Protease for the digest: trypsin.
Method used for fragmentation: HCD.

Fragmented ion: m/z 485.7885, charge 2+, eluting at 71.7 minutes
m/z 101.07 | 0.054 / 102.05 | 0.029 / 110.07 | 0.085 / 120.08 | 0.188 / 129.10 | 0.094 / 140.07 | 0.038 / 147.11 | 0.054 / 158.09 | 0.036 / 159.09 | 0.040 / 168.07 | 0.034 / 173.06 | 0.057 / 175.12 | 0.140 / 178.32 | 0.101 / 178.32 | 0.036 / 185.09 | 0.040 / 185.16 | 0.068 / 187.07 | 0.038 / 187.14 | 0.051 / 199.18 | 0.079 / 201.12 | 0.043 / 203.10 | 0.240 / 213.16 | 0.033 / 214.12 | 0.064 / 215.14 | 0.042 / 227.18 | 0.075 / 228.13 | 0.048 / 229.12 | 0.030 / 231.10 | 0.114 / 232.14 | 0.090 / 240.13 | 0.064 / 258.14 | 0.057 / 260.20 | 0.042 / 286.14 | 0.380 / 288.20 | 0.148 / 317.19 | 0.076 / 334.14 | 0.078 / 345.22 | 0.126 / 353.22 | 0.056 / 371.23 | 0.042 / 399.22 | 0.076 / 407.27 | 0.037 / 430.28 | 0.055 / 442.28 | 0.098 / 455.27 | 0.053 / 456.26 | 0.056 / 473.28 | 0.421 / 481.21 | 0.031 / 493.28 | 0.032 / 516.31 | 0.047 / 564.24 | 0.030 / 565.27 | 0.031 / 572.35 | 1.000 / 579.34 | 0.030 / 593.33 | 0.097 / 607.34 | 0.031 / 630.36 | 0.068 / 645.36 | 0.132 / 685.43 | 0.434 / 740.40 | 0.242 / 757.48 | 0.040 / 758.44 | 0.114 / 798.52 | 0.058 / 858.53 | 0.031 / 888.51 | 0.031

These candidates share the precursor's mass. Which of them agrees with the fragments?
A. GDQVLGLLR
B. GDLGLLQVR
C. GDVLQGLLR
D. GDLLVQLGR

D, i.e. GDLLVQLGR.

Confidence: near certain
Explained peaks:
101.07: Imm-Q
158.09: y1-NH3
173.06: b2
175.12: y1
185.16: internal LV-CO
199.18: internal LL-CO
201.12: internal DL-CO
213.16: internal LV
227.18: internal LL
228.13: internal VQ
229.12: internal DL
232.14: y2
258.14: a3
286.14: b3
345.22: y3
371.23: a4
399.22: b4
455.27: y4-H2O
456.26: y4-NH3
473.28: y4
572.35: y5
685.43: y6
798.52: y7